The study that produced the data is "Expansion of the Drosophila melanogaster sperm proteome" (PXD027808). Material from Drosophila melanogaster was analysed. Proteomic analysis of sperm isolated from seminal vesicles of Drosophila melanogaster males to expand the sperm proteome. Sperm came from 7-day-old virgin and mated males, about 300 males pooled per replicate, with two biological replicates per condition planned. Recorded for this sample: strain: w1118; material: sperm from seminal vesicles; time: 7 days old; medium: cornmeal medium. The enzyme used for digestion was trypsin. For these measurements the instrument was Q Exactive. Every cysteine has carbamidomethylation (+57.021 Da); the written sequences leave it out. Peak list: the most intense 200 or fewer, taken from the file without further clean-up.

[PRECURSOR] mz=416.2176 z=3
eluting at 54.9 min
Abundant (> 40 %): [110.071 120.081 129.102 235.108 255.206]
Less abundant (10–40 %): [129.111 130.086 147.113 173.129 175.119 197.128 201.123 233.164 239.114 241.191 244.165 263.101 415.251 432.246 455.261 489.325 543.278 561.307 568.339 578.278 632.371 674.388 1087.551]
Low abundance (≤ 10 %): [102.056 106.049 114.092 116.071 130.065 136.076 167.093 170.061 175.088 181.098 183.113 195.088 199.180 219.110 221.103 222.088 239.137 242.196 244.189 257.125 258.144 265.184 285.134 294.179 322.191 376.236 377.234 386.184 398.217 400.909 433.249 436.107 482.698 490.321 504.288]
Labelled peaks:
mz,ion
110.071,imm. H
120.081,imm. F
129.102,y1-H2O
130.086,y1-NH3
147.113,y1
221.103,b2-H2O
239.114,b2
294.179,y2
386.184,b3
398.217,internal-HFI
578.278,y4
Assignment: THFIVAHM(ox)FK
Confidence: confident
Modified residues: oxidation on M8
Chemical formula: C59H87N15O13S
Calculated monoisotopic mass: 1245.6328 Da
Precursor error: -1.5 ppm
Matched intensity: 31%
Taxon: Drosophila melanogaster